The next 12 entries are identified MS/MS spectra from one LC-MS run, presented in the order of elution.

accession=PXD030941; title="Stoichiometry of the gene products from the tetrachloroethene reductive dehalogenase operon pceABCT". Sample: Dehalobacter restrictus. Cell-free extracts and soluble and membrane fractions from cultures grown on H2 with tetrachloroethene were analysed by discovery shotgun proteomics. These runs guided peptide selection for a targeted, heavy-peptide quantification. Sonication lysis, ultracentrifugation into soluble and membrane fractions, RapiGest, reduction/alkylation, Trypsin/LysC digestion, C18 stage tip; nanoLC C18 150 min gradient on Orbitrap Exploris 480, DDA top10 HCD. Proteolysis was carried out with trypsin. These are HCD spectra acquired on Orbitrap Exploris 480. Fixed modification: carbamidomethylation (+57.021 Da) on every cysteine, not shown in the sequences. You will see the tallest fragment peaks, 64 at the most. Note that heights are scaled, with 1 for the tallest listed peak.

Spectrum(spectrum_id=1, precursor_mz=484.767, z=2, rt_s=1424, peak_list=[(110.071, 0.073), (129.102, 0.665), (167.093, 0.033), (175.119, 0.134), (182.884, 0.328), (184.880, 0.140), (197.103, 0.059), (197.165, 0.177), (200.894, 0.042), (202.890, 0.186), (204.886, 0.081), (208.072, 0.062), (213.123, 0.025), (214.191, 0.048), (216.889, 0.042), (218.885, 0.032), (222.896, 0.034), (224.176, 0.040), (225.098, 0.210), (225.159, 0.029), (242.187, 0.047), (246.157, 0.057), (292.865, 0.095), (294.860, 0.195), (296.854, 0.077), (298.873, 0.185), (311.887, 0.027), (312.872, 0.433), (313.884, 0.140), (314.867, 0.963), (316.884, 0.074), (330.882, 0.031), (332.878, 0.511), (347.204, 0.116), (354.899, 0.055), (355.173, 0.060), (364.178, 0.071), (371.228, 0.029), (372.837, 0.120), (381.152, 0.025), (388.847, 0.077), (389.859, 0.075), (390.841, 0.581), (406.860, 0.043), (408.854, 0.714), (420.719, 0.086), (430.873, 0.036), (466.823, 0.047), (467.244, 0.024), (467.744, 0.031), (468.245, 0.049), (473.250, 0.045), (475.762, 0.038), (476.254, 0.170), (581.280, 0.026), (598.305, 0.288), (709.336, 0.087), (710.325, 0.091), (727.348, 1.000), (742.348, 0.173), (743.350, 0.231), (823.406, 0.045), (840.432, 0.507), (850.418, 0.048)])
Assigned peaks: 110.071: H immonium, 175.119: y1, 214.191: a2, 224.176: b2-H2O, 225.159: b2-NH3, 242.187: b2, 246.157: y2, 347.204: y3, 355.173: y6-H2O 2+, 364.178: y6 2+, 371.228: b3, 381.152: internal-ENH, 420.719: y7 2+, 468.245: b4-NH3, 475.762: precursor-H2O 2+, 476.254: precursor-NH3 2+, 581.280: y5-NH3, 598.305: y5, 709.336: y6-H2O, 710.325: y6-NH3, 727.348: y6, 823.406: y7-NH3, 840.432: y7
Putative peptide: KIENHTAR
Match confidence: very high
Modifications: none; Calculated monoisotopic mass: 967.5199 Da; Cleavages seen: 6 of 7; From protein: Nucleotide sugar dehydrogenase (GQ588_13375, A0A857DMD6)

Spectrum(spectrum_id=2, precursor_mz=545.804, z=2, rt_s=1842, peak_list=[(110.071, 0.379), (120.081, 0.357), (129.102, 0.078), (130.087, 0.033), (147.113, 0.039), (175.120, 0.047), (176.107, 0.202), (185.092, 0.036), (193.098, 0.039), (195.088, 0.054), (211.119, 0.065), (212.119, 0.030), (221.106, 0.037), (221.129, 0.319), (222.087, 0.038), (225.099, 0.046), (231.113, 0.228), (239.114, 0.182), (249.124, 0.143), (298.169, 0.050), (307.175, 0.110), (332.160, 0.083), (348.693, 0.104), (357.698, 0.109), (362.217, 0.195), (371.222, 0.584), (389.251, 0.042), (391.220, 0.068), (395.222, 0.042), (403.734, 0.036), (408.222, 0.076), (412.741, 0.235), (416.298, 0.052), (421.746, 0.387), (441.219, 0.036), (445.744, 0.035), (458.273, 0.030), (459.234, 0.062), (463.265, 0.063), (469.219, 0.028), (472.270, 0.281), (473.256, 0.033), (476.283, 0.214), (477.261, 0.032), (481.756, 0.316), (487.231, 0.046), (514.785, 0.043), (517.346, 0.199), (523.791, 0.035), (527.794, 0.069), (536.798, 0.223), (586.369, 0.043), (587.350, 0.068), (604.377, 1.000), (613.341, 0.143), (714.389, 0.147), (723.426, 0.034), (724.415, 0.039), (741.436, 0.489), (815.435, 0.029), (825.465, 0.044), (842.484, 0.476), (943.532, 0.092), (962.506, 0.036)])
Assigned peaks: 110.071: H immonium, 120.081: F immonium, 129.102: y1-H2O, 130.087: y1-NH3, 147.113: y1, 211.119: internal-TH-CO, 221.129: a2, 225.099: internal-HS, 231.113: b2-H2O, 239.114: internal-TH, 249.124: b2, 332.160: b3-H2O, 362.217: y6-H2O 2+, 371.222: y6 2+, 412.741: y7-H2O 2+, 416.298: y3, 421.746: y7 2+, 458.273: internal-STIR, 459.234: a4, 463.265: y8-H2O 2+, 469.219: b4-H2O, 472.270: y8 2+, 487.231: b4, 517.346: y4, 536.798: precursor-H2O 2+, 586.369: y5-H2O, 587.350: y5-NH3, 604.377: y5, 723.426: y6-H2O, 724.415: y6-NH3, 741.436: y6, 825.465: y7-NH3, 842.484: y7, 943.532: y8
Putative peptide: FTTHSTIRK
Match confidence: very high
Modifications: none; Calculated monoisotopic mass: 1089.5931 Da; Cleavages seen: 7 of 8; From protein: Leucine--tRNA ligase (leuS, A0A857DHK9)

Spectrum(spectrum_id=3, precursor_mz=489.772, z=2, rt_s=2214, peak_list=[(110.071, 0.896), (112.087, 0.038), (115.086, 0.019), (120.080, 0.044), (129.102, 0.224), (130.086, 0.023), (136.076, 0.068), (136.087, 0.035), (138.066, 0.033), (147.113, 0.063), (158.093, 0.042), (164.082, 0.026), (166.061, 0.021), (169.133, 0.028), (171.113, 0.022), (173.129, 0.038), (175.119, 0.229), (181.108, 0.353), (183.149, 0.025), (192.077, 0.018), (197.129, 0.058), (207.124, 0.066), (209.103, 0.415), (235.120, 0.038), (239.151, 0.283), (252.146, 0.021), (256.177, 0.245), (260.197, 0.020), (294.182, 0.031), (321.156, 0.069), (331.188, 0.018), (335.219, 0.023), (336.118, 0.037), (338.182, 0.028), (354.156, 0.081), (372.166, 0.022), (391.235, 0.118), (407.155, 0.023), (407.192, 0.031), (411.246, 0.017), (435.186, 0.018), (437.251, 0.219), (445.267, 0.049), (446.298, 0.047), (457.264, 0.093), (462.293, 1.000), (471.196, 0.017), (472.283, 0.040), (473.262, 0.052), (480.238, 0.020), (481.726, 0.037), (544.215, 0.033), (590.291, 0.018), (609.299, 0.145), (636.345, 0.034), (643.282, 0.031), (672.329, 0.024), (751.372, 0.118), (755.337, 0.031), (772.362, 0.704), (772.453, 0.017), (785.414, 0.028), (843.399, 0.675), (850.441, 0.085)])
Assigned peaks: 112.087: R-NH3 immonium, 136.076: Y immonium, 158.093: y1-NH3, 175.119: y1, 321.156: y2-NH3, 338.182: y2, 636.345: y5, 751.372: y6, 850.441: y7
Putative peptide: KVDNALYR
Match confidence: high
Modifications: none; Calculated monoisotopic mass: 977.5294 Da; Cleavages seen: 5 of 7; From protein: Diguanylate cyclase (GQ588_11205, A0A857DKB0)
Likely also present: HAYGDVYR (2+), giving 209.103: b2, 372.166: b3, 437.251: y3, 544.215: b5, 609.299: y5, 643.282: b6, 772.362: y6, 843.399: y7

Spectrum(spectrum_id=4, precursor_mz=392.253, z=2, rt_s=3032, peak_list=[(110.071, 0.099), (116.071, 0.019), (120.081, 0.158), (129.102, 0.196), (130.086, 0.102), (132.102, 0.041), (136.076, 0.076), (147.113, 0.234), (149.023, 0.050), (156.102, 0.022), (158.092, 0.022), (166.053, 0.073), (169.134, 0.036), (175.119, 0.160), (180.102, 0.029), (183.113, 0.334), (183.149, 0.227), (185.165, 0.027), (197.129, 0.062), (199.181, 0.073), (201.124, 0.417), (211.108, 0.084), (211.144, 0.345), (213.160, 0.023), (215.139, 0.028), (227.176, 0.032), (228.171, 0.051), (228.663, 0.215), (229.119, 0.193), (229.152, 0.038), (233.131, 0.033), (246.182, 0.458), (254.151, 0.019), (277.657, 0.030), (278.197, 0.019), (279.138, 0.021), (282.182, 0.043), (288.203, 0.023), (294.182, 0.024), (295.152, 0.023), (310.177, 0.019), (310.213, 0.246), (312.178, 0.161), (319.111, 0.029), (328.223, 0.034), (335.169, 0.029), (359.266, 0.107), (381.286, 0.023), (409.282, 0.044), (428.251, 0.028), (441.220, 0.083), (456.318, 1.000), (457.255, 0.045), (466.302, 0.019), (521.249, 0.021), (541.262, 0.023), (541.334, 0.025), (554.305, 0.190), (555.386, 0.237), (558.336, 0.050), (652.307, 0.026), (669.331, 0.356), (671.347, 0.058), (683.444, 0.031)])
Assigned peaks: 129.102: y1-H2O, 130.086: y1-NH3, 147.113: y1, 169.134: internal-VP-CO, 183.149: internal-PI-CO, 185.165: internal-IV-CO, 197.129: internal-VP, 201.124: a2, 211.108: b2-H2O, 211.144: internal-PI, 213.160: internal-IV, 228.171: y2-H2O, 228.663: y4 2+, 229.119: b2, 229.152: y2-NH3, 246.182: y2, 278.197: y5 2+, 310.177: b3-H2O, 310.213: internal-VPI, 359.266: y3, 409.282: internal-VVPI, 456.318: y4, 555.386: y5
Putative peptide: EVVPIVK
Match confidence: very high
Modifications: none; Calculated monoisotopic mass: 782.4902 Da; Cleavages seen: 5 of 6; From protein: Stage 0 sporulation protein A homolog (GQ588_13725, A0A857DLD9)

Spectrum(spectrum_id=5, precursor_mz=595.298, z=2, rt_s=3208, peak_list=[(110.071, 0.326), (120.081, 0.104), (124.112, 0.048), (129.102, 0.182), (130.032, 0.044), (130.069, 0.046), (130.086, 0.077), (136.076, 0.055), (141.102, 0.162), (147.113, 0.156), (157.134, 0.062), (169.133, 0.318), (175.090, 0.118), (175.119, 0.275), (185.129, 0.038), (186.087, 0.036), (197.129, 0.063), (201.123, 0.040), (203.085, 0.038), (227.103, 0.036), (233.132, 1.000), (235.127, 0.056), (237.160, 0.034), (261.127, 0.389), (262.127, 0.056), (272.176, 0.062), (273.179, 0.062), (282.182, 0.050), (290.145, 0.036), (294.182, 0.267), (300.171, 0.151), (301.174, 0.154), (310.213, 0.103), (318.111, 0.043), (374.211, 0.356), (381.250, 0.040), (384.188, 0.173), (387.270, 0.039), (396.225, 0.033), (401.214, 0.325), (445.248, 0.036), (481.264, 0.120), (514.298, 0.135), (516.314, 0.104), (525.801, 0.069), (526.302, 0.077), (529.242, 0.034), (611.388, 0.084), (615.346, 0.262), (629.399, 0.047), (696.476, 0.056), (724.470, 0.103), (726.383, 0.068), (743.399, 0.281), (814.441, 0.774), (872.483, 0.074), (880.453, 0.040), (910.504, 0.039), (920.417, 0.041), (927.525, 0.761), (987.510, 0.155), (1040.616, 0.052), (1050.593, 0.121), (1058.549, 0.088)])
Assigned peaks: 175.090: a2, 175.119: y1, 203.085: b2, 318.111: b3, 387.270: y3, 516.314: y4, 611.388: y5-H2O, 629.399: y5, 872.483: y7, 987.510: y8, 1058.549: y9
Putative peptide: MADENIELVR
Match confidence: high
Modifications: none; Calculated monoisotopic mass: 1188.5809 Da; Cleavages seen: 7 of 9; From protein: Cysteine desulfurase IscS (nifS, A0A857DIL3)
Likely also present: M(ox)ILAQTLPER (2+), giving 261.127: b2, 374.211: b3, 401.214: y3, 445.248: b4, 514.298: y4, 615.346: y5, 814.441: y7, 927.525: y8, 1040.616: y9

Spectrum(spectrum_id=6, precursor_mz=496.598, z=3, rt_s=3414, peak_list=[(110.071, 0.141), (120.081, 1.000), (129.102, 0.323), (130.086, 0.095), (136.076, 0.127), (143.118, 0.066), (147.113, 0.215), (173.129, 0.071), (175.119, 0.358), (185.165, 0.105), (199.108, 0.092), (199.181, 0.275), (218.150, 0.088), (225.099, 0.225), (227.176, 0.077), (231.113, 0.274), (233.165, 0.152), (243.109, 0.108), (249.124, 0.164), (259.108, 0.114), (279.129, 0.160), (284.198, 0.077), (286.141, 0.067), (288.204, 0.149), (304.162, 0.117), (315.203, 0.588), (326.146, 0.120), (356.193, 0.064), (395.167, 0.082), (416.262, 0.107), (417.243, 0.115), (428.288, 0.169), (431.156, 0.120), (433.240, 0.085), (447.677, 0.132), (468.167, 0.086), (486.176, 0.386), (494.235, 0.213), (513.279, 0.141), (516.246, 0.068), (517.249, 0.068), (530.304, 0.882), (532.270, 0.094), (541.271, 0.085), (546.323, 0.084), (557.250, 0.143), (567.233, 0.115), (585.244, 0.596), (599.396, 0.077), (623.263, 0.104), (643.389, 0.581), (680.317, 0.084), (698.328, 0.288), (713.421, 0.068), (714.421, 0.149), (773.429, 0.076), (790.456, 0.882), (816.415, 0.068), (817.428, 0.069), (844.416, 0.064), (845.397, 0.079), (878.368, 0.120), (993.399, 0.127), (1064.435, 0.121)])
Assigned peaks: 110.071: H immonium, 120.081: F immonium, 175.119: y1, 225.099: b2, 243.109: internal-NQ, 288.204: y2, 326.146: b3, 356.193: internal-INQ, 416.262: y3, 468.167: b4-H2O, 486.176: b4, 513.279: y4-NH3, 530.304: y4, 557.250: a5, 567.233: b5-H2O, 585.244: b5, 643.389: y5, 680.317: b6-H2O, 698.328: b6, 773.429: y6-NH3, 790.456: y6, 845.397: b7
Putative peptide: SHTCVIFINQIR
Match confidence: very high
Modifications: only the fixed ones; Calculated monoisotopic mass: 1486.7715 Da; Cleavages seen: 10 of 11; From protein: Protein RecA (recA, A0A857DHV0)

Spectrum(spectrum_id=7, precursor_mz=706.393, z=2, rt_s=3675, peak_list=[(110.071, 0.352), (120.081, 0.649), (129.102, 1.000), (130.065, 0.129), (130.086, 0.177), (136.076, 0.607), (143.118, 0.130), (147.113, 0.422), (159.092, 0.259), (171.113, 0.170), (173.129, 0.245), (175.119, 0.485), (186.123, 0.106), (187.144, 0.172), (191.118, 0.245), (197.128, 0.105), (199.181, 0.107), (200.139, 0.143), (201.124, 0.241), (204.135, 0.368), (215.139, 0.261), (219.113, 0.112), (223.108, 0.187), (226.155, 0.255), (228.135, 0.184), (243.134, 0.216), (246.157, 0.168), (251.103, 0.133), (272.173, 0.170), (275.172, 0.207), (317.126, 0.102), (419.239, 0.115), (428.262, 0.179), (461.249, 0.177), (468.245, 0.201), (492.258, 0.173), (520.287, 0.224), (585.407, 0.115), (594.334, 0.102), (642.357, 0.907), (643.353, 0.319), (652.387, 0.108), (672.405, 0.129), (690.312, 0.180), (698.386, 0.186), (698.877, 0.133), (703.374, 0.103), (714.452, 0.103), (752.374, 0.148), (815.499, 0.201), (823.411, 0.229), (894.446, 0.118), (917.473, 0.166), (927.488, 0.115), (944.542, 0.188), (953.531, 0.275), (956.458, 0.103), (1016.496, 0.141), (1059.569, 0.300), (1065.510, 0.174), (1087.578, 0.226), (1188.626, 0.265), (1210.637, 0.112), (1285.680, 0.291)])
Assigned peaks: 175.119: y1, 197.128: a2, 468.245: b4, 585.407: y5, 594.334: y10 2+, 714.452: y6, 815.499: y7, 944.542: y8, 1059.569: y9
Putative peptide: (pyro)-QIKDETEIALIR
Match confidence: very high
Modifications: cyclisation to pyroglutamate on the N-terminus; Calculated monoisotopic mass: 1410.7718 Da; Cleavages seen: 7 of 11; From protein: M24 family metallopeptidase (GQ588_06830, A0A857DHJ2)

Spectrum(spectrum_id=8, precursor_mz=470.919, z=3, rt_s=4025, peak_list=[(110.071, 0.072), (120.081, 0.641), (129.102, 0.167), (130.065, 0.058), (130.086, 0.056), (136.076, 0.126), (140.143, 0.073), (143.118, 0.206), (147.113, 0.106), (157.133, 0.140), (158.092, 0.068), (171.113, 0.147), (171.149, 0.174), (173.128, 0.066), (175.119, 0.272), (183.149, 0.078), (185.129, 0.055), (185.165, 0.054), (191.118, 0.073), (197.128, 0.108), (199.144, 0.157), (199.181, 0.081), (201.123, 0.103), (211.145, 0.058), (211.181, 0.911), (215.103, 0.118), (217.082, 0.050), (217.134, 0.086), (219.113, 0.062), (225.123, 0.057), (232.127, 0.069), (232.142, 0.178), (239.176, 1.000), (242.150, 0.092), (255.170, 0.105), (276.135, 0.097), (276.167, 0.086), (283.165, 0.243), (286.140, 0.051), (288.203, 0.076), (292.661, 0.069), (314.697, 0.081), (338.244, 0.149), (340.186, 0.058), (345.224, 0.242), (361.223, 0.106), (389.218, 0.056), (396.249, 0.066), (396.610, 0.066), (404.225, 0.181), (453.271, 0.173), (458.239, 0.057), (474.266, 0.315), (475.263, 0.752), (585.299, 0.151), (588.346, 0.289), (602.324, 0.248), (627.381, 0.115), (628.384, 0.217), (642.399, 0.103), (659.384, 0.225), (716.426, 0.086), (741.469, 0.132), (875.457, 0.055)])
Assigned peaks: 120.081: F immonium, 158.092: y1-NH3, 175.119: y1, 191.118: a2, 219.113: b2, 242.150: internal-AGI, 276.135: b3, 276.167: y2, 361.223: a4, 389.218: b4, 404.225: y3, 458.239: y4-NH3, 475.263: y4, 588.346: y5, 659.384: y6, 875.457: y8
Putative peptide: FAGIFSEALAQTR
Match confidence: very high
Modifications: none; Calculated monoisotopic mass: 1409.7303 Da; Cleavages seen: 10 of 12; From protein: Aminotransferase class V-fold PLP-dependent enzyme (GQ588_14475, A0A857DK66)

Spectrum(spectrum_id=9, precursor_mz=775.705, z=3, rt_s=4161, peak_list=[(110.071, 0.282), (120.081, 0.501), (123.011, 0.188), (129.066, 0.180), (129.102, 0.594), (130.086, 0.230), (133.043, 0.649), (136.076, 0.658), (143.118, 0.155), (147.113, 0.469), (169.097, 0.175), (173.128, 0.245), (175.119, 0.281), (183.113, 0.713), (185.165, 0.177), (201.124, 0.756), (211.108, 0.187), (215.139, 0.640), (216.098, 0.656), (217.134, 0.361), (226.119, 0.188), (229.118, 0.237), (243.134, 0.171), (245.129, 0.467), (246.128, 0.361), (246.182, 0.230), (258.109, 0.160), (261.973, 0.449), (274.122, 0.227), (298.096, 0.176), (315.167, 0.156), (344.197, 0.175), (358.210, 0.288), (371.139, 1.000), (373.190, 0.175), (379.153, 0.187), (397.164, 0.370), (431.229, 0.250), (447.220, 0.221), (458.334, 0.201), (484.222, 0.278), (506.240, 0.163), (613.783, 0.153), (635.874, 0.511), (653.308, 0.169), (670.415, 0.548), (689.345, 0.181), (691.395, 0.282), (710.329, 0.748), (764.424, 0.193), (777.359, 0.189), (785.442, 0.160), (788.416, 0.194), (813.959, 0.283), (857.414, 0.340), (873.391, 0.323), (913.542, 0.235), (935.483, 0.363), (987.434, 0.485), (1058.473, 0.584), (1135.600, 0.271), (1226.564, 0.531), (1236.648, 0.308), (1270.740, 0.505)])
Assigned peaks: 120.081: F immonium, 136.076: Y immonium, 175.119: y1, 215.139: a2, 243.134: b2, 344.197: internal-PFV, 358.210: internal-IPF, 431.229: internal-PFVS, 506.240: y4, 613.783: y11 2+, 653.308: y5, 710.329: y6, 873.391: y7, 987.434: y8, 1058.473: y9, 1226.564: y11
Putative peptide: EIPFVSPQSNPAANYGFMAER
Match confidence: high
Modifications: none; Calculated monoisotopic mass: 2324.0896 Da; Cleavages seen: 9 of 20; From protein: Phosphopentomutase (deoB, A0A857DIV3)
Likely also present: TNVTSLFVELGQDK (2+), giving 147.113: y1, 216.098: b2, 315.167: b3, 447.220: y4, 689.345: y6, 788.416: y7, 935.483: y8, 1135.600: y10, 1236.648: y11

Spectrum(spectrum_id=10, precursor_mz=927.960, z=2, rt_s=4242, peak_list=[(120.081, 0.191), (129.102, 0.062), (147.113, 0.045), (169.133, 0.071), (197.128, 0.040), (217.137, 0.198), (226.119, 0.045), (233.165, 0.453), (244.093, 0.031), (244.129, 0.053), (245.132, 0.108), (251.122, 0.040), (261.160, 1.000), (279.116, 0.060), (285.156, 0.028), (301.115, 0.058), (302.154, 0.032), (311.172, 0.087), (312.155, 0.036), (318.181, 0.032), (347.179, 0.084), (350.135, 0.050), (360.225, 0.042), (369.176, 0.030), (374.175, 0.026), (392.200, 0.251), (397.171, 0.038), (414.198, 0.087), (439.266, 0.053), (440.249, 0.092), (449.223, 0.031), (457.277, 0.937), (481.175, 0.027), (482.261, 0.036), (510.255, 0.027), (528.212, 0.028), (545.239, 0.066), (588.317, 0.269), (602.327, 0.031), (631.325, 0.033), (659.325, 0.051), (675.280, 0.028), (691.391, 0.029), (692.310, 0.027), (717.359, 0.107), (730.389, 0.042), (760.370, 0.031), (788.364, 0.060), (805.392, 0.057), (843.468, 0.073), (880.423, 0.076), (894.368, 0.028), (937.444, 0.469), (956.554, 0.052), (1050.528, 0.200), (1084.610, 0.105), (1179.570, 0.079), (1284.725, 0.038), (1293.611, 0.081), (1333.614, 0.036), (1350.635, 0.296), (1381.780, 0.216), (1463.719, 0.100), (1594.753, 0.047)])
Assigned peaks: 120.081: F immonium, 129.102: y1-H2O, 147.113: y1, 169.133: internal-PV-CO, 197.128: internal-PV, 233.165: a2, 244.093: internal-NE, 244.129: y2-NH3, 251.122: internal-FM-CO, 261.160: b2, 279.116: internal-FM, 285.156: internal-LGN, 301.115: internal-GNE, 302.154: internal-MLG, 311.172: internal-PVN, 350.135: internal-GYE, 360.225: y3, 392.200: b3, 414.198: internal-LGNE, 439.266: y4-H2O, 440.249: y4-NH3, 449.223: internal-FMLG, 457.277: y4, 481.175: internal-GYEM, 588.317: y5, 659.325: b6-NH3, 717.359: y6, 788.364: b7-NH3, 805.392: b7, 880.423: y7, 937.444: y8, 1050.528: y9, 1179.570: y10, 1293.611: y11, 1333.614: y12-NH3, 1350.635: y12, 1463.719: y13, 1594.753: b14
Putative peptide: LFMLGNEIGYEMPVNK
Match confidence: very high
Modifications: none; Calculated monoisotopic mass: 1853.9056 Da; Cleavages seen: 14 of 15; From protein: DUF342 domain-containing protein (GQ588_11455, A0A857DJT6)
Likely also present: IMETPSIQILQAELNR (2+), giving 245.132: b2, 374.175: b3, 602.327: y5, 730.389: y6, 843.468: y7, 956.554: y8, 1084.610: y9, 1284.725: y11, 1381.780: y12

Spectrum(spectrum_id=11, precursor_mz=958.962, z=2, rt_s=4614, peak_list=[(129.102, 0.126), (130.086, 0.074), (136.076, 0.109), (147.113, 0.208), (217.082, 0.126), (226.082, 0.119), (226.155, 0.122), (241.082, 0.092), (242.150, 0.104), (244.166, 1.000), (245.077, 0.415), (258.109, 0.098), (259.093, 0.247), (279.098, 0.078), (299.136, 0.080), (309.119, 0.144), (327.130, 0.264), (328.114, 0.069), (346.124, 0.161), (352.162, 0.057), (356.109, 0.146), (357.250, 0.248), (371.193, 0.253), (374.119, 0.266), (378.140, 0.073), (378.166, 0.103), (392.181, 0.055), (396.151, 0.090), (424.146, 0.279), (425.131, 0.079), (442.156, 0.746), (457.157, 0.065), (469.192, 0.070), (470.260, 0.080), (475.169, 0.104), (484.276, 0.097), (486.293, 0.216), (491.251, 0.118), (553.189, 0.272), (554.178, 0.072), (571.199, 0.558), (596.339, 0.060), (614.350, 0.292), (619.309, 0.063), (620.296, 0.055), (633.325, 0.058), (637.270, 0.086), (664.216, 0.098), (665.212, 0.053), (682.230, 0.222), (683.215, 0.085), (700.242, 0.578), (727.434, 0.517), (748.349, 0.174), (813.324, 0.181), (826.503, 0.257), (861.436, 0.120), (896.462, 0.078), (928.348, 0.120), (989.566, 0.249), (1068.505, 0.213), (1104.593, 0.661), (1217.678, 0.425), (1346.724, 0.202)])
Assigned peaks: 129.102: y1-H2O, 130.086: y1-NH3, 136.076: Y immonium, 147.113: y1, 217.082: internal-TD, 226.082: b2, 226.155: y2-H2O, 241.082: internal-EE-H2O, 242.150: internal-LQ, 244.166: y2, 245.077: internal-DE, 258.109: internal-QE, 259.093: internal-EE, 279.098: internal-DY, 299.136: a3, 309.119: b3-H2O, 327.130: b3, 328.114: internal-TDE-H2O, 346.124: internal-TDE, 356.109: internal-DEE-H2O, 357.250: y3, 371.193: internal-LQE, 374.119: internal-DEE, 378.166: internal-DYV, 392.181: internal-IDY, 424.146: b4-H2O, 425.131: b4-NH3, 442.156: b4, 470.260: internal-VLQE, 475.169: internal-TDEE, 484.276: internal-LQEL, 486.293: y4, 491.251: internal-IDYV, 553.189: b5-H2O, 554.178: b5-NH3, 571.199: b5, 596.339: y5-H2O, 614.350: y5, 682.230: b6-H2O, 683.215: b6-NH3, 700.242: b6, 727.434: y6, 813.324: b7, 826.503: y7, 928.348: b8, 989.566: y8, 1104.593: y9, 1217.678: y10, 1346.724: y11
Putative peptide: (pyro)-QNTDEEIDYVLQELPK
Match confidence: very high
Modifications: cyclisation to pyroglutamate on the N-terminus; Calculated monoisotopic mass: 1915.9051 Da; Cleavages seen: 14 of 15; From protein: Cysteine desulfurase IscS (nifS, A0A857DIL3)

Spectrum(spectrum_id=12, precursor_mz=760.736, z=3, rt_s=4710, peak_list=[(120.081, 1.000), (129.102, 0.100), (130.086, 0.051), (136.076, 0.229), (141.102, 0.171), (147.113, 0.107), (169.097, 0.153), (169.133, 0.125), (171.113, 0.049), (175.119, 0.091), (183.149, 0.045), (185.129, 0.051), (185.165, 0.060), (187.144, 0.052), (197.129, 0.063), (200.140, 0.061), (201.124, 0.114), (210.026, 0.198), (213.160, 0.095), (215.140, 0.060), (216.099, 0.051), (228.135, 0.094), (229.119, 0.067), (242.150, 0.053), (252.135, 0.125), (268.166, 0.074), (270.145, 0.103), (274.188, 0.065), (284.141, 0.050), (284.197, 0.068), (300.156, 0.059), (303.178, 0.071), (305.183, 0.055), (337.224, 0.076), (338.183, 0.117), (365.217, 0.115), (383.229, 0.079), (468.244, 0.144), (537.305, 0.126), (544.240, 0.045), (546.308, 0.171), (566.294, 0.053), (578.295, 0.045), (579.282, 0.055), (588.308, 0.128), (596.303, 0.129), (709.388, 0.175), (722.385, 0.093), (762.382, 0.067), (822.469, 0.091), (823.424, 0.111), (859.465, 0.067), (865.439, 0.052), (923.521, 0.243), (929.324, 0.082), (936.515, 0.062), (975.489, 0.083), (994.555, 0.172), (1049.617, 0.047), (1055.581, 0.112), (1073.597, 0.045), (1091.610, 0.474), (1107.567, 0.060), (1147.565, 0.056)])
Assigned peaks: 136.076: Y immonium, 175.119: y1, 201.124: b2, 270.145: b3-H2O, 338.183: y2, 383.229: b4-H2O, 566.294: y4, 722.385: y6, 823.424: y7, 936.515: y8
Putative peptide: LSSLPWPVDYSVLTGVLDYR
Match confidence: high
Modifications: none; Calculated monoisotopic mass: 2279.1838 Da; Cleavages seen: 7 of 19; From protein: Hydantoinase/oxoprolinase family protein (GQ588_07640, A0A857DIS1)